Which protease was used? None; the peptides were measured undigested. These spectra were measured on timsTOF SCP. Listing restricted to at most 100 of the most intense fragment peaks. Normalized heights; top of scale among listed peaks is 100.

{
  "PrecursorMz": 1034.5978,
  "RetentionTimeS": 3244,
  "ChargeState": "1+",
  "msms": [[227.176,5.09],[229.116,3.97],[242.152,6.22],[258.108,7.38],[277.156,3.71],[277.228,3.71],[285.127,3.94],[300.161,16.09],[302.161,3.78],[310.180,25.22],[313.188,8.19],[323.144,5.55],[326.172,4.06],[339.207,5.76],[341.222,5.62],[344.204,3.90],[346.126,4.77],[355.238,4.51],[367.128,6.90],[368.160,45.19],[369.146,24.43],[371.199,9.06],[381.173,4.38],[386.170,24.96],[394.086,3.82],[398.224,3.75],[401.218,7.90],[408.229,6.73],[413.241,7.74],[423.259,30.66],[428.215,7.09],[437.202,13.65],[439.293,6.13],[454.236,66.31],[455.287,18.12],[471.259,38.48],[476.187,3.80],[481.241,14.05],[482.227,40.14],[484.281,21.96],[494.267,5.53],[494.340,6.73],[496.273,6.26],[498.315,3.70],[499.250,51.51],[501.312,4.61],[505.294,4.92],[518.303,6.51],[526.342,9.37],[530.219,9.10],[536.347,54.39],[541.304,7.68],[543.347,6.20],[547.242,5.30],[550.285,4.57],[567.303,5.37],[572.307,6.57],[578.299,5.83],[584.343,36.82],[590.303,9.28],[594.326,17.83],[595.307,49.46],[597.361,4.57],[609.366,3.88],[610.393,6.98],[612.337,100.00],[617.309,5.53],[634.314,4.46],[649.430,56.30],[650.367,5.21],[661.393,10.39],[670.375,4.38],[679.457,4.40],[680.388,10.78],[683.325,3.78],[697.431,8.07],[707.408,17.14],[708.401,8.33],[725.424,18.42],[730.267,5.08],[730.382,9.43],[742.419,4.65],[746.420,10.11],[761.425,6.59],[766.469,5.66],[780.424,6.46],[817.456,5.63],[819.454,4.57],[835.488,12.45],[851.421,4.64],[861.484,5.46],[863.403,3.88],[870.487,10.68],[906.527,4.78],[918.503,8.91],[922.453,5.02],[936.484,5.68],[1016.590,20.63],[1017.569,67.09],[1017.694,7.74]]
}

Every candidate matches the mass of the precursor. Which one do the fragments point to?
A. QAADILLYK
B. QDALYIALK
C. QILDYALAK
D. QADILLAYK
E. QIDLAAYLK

A, which is QAADILLYK. The number of matched b and y ions is 10 for A, 2 for B, 5 for C, 6 for D and 5 for E.

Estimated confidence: 99%
Matched peaks:
- 310.18: y2
- 423.26: y3
- 536.35: y4
- 649.43: y5
- 835.49: y7
- 906.53: y8
- 386.17: b4
- 499.25: b5
- 612.34: b6
- 725.42: b7
- 368.16: b4-H2O
- 369.15: b4-NH3
- 481.24: b5-H2O
- 482.23: b5-NH3
- 594.33: b6-H2O
- 595.31: b6-NH3
- 707.41: b7-H2O
- 708.40: b7-NH3
- 870.49: b8-H2O
- 471.26: a5
- 584.34: a6
- 697.43: a7
- 1016.59: prec-H2O
- 1017.57: prec-NH3
- 227.18: internal IL
- 229.12: internal DI
- 258.11: internal AAD
- 277.16: internal LY
- 300.16: internal ADI
- 371.20: internal AADI
- 413.24: internal ADIL
- 455.29: internal DILL